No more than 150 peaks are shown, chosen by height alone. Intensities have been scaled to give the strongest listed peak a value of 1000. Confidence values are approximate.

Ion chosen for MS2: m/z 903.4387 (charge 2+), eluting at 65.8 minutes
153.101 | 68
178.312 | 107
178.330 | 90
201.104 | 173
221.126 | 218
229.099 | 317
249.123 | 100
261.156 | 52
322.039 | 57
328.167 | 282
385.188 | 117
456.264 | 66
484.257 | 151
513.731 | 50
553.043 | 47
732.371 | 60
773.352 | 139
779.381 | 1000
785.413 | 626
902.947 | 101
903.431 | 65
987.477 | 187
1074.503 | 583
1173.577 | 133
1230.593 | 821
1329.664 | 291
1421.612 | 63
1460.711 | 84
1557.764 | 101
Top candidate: TFPMVGVSSDPANELNK
How sure: 0.99
Modified residues: none
Chemical formula: C78H124N20O27S
Calculated monoisotopic mass: 1804.8665 Da
Error: -2.0 ppm
Matched intensity: 86%
Bond coverage: 9 of 16
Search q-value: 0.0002
From protein: Eukaryotic translation initiation factor 3 subunit B (PRT1, A0A0K3CEB3)
Residues: 277-293
Taxon: Rhodotorula toruloides
Precursor neutral mass: 1804.863 Da
Labelled peaks: 779.381 y15++; 1230.593 y12; 785.413 y7; 1074.503 y10; 229.099 int. PM; 1329.664 y13; 328.167 b3-H2O; 221.126 a2; 987.477 y9; 201.104 int. PM-CO; 484.257 int. PMVGV; 1173.577 y11; 385.188 int. PMVG; 1557.764 y15; 249.123 b2; 1460.711 y14; 732.371 b7; 261.156 y2

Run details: The study covers Yarrowia lipolytica and Rhodotorula toruloides. The sample: strain: IFO0880; material: cells; method: label-free data-dependent acquisition, Orbitrap Fusion Lumos. The protein sample was treated with trypsin for digestion. Fragmentation | HCD.